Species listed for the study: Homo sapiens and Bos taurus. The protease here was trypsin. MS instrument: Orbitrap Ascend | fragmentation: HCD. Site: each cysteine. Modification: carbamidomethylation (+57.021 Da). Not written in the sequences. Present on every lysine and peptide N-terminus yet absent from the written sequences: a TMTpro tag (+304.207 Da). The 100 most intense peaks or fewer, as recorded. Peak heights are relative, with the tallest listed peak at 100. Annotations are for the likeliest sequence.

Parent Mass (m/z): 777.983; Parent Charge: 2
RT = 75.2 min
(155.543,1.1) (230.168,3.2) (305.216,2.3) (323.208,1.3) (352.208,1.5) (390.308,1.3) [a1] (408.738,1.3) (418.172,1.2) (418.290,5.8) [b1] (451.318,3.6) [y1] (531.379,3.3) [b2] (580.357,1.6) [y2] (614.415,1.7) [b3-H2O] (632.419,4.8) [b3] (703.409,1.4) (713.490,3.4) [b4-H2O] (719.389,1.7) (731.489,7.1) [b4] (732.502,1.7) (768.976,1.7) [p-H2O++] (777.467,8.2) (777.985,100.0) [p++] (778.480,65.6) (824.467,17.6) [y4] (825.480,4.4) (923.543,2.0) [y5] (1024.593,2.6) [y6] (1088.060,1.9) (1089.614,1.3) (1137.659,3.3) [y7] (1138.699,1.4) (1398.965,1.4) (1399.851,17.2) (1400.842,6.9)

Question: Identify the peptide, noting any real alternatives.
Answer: LLTVPFEK (confidence 0.99)

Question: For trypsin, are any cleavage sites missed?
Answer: It has none.